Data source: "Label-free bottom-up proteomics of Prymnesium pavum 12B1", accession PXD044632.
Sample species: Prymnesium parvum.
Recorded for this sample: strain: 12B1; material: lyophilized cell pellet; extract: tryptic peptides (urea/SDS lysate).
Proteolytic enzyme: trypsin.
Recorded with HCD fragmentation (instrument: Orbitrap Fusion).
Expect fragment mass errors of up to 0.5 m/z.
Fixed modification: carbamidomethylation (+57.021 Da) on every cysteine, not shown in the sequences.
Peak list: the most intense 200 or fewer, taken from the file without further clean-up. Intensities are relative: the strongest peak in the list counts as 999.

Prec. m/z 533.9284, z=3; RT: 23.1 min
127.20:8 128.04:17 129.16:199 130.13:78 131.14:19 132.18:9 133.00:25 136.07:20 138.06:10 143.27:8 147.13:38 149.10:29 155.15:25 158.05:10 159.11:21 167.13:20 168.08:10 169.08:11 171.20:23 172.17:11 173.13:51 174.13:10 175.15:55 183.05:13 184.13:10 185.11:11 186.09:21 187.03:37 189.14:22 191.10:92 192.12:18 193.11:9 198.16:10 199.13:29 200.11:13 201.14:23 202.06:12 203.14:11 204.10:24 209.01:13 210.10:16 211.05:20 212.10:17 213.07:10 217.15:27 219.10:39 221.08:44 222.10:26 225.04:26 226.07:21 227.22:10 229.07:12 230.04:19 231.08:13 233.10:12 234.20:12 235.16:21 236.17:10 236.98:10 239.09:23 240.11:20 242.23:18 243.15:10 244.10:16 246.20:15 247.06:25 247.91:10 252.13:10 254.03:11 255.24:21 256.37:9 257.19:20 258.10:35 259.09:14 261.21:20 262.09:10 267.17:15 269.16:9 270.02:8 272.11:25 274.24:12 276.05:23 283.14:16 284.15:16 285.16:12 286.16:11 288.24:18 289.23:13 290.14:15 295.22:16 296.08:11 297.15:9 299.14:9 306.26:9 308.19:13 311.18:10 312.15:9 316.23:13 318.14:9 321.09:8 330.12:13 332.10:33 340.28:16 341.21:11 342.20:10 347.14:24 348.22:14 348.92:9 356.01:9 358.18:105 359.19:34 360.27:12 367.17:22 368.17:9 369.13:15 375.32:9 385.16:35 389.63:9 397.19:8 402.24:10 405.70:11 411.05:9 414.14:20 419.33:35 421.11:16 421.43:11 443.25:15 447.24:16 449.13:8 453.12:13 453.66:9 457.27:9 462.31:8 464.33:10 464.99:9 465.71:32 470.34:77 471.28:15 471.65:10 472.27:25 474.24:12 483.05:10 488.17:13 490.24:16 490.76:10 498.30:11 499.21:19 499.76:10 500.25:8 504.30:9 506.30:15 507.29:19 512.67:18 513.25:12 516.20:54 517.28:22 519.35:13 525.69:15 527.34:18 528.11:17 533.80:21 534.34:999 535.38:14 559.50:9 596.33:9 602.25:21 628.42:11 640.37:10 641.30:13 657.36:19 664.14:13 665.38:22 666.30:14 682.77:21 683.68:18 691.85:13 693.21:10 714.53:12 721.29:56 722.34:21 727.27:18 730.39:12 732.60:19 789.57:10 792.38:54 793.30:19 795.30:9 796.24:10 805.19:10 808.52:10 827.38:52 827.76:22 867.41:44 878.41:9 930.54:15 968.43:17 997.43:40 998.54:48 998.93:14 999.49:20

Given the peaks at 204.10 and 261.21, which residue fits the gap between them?
Spacing 57.11 -> glycine (G), residue mass 57.02.

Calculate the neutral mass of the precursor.
Take the m/z, subtract 1.00728, multiply what remains by 3, and you get 1598.763 Da.

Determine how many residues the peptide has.
The peptide has 17 residues.

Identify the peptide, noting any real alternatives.
M(ox)AQGAKPGEGGELPGGK
Match confidence: near certain

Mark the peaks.
- 129.16: y1-H2O
- 147.13: y1
- 191.10: a2
- 204.10: y2
- 219.10: b2
- 261.21: y3
- 347.14: b3
- 358.18: y4
- 359.19: y4 isotope
- 472.27: b10 2+
- 499.21: y11 2+
- 657.36: y7
- 997.43: y11